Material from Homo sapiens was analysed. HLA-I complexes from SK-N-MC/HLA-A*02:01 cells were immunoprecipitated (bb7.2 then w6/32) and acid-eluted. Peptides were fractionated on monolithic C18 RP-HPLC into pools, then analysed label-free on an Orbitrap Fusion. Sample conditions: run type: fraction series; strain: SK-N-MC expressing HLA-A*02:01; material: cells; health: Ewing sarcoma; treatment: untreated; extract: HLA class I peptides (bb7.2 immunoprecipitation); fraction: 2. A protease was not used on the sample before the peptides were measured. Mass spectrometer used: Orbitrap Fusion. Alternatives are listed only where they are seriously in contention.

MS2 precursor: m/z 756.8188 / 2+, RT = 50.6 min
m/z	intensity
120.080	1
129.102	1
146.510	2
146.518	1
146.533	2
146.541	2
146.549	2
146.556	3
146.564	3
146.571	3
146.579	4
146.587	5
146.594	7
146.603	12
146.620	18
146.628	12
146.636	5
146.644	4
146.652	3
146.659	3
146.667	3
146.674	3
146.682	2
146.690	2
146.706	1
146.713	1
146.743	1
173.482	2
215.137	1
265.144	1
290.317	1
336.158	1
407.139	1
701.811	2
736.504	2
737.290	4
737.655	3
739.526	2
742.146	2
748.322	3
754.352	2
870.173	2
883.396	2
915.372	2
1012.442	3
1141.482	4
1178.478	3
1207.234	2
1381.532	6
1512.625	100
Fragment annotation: y3 = 336.16 | y6 = 754.35 | y7 = 883.40 | y8 = 1012.44 | y9 = 1141.48 | b8 = 915.37 | b12 = 1381.53 | y2-CH4SO = 215.14 | prec = 1512.63 | Imm-F = 120.08
Shortlist:
1. GGEQEEERFDGM[Oxidation]L (90%)
Molecular formula: C61H93N17O26S
Calculated mass: 1511.6198 Da
Error: +2.1 ppm
Matched intensity: 49%
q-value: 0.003
Protein: Nuclear migration protein nudC (NUDC, Q9Y266)
Residues: 2-14
Organism: Homo sapiens
Neutral mass: 1511.623 Da
Order not fixed by the main ion series: G1-Q4, F9-D10, G11-M12